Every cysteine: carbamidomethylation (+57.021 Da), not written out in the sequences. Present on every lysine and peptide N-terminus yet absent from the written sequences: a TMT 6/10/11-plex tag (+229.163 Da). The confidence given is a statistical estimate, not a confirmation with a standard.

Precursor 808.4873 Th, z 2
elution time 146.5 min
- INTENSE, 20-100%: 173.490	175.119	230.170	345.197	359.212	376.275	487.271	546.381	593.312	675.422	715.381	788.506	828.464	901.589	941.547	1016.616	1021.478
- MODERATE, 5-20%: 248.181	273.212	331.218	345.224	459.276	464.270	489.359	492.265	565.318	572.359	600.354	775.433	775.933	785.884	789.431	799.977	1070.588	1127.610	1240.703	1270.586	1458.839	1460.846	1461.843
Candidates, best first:
* EQIDIIEGIK | 99%
Mods: only the fixed ones
Formula: C67[13C]8H128N14[15N]2O22
Intensity explained: 69%
Bonds covered: 9 of 9
Order not shown by the fragments: none
Peak identities: y1 +K at 376.275, y2 +I at 489.359, y3 +G at 546.381, y4 +E at 675.422, y5 +I at 788.506, y6 +I at 901.589, y7 +D at 1016.616, b1 +E at 359.212, b2 +Q at 487.271, b3 +I at 600.354, b4 +D at 715.381, b5 +I at 828.464, b6 +I at 941.547, b7 +E at 1070.588, b8 +G at 1127.610, b9 +I at 1240.703, a1 at 331.218, a2 at 459.276, a3 at 572.359, parent-17(2+) at 799.977, whole tag at 230.170

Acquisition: The sample originates from Sus scrofa domesticus. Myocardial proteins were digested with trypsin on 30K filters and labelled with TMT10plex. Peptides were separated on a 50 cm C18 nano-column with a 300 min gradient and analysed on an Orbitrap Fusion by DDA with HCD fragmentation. Experimental condition: strain: Large White; material: myocardial tissue. Digestion protease: trypsin. Fragmentation: HCD; instrument: Orbitrap Fusion.